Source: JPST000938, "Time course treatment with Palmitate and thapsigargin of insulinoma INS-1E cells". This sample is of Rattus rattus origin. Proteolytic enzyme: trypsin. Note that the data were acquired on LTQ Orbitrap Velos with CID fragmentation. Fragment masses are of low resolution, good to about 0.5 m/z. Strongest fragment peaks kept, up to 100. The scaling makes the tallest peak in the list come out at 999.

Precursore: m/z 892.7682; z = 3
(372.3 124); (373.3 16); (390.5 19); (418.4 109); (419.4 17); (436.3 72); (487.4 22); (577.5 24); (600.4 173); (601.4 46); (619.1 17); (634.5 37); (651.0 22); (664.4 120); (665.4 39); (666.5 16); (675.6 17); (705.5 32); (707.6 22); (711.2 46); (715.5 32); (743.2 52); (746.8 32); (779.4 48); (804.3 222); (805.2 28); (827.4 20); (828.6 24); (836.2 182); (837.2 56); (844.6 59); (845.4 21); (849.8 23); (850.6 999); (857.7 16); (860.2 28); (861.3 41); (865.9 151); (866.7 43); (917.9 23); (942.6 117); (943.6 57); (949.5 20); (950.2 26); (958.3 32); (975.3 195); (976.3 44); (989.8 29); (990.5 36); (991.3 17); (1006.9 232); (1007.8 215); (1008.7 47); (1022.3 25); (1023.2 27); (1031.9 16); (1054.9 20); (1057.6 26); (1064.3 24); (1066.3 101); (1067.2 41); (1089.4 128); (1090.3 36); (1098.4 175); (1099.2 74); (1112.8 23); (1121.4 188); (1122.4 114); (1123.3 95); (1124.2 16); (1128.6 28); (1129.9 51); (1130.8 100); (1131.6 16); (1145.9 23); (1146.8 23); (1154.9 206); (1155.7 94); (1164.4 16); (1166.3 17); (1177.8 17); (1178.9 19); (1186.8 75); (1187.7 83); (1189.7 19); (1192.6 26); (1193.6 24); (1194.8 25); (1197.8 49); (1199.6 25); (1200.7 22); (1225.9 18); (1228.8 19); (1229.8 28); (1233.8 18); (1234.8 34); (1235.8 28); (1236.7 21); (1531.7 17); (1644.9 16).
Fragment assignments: 436.3 [y3 +NM(+15.99)R]; 664.4 [y5 +ID]; 779.4 [y6 +D]; 1192.6 [y10]; 418.4 [b1 +(+304.21)-I]; 634.5 [b3 +SE]; 705.5 [b4 +A]; 577.5 [b7++ +YRE]; 651.0 [b8++ +M(+15.99)]; 743.2 [b10++ +LA]; 836.2 [b12++ +AD]; 1006.9 [b15++ +NLD]; 487.4 [b2-H2O]; 850.6 [b5-H2O]; 419.4 [b1 13C]; 665.4 [y5 13C]; 1193.6 [y10 13C]
Putative peptide: (+304.21)-ISEAYREM(+15.99)LAADNLDIDNM(+15.99)R
Confidence: very high, 99%
Elemental formula: C104[13C]7H182N31[15N]O40S2
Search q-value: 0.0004
From protein: Pseudouridylate synthase 7 homolog (Pus7, A0A8I5ZQ13)
Location: 548-567
Observed mass: 2675.283 Da
Order not shown by the fragments: S2-E3, Y5-E7, L9-A10, A11-D12, N13-L14, I16-D17, N18-R20